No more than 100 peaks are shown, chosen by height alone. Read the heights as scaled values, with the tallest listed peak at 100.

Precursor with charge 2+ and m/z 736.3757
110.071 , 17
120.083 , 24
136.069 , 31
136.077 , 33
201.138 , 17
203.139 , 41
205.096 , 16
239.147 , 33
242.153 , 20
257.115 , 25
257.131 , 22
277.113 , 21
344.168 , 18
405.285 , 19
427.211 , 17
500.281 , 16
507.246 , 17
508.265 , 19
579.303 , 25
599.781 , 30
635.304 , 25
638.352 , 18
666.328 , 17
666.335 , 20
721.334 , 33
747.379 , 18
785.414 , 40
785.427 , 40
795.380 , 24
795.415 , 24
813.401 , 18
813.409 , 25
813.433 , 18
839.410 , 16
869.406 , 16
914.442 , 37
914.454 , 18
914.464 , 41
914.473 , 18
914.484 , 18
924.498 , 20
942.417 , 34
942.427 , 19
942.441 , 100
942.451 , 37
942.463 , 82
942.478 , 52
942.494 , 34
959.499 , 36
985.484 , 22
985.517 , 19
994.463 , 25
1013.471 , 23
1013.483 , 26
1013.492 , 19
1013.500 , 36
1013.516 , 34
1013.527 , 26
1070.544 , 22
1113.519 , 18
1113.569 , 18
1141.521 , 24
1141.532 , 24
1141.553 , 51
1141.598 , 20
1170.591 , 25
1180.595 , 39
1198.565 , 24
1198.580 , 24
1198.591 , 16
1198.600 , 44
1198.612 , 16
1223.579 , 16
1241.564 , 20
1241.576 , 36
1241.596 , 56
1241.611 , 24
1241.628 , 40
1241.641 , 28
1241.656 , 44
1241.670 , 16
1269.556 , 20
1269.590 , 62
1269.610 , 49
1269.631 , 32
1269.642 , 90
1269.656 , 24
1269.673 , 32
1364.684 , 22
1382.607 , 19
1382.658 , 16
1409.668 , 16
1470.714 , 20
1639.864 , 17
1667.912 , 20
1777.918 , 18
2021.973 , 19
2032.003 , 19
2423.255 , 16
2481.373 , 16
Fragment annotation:
120.083 Imm-F
203.139 y2+
205.096 b2+
344.168 b3-NH3+
507.246 b9++
508.265 b4+
579.303 b5+
599.781 b11++
635.304 b12++
666.335 b6+
785.414 a7+
813.401 b7+
914.454 a8+
942.451 b8+
985.484 a9+
1013.483 b9+
1141.553 b10+
1198.565 b11+
1241.611 a12+
1269.610 b12+
1364.684 b13-H2O+
Call: FGRFASFEAQGALA (99%)
Formula: C68H98N18O19 | Monoisotopic mass: 1470.7256 Da | Error: +7.7 ppm | Cleavages seen: 10 of 13 | Source protein: HLA class II histocompatibility antigen, DR alpha chain (HLA-DRA, P01903) | Protein positions: 73-86 | Taxon: Homo sapiens | Neutral mass: 1470.737 Da

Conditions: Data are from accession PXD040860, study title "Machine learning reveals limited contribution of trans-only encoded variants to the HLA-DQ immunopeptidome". The analysed material came from Homo sapiens. HLA-DQ affinity purification with SPVL3 antibody from cell pellets, acid elution, offline C18 RP-HPLC fractionation at pH 2 (2-min fractions), with iRT peptides added; nanoLC C18 gradient, TripleTOF 5600, positive mode IDA with CID. The sample: run type: fraction series; strain: IHW09075; material: HLA-homozygous B lymphoblastoid cells; medium: RPMI with 15% fetal bovine serum and sodium pyruvate; extract: HLA-DQ-bound peptides (SPVL3 antibody affinity eluate); fraction: RP-HPLC fraction 23. Undigested sample; no protease applied. Run on TripleTOF 5600.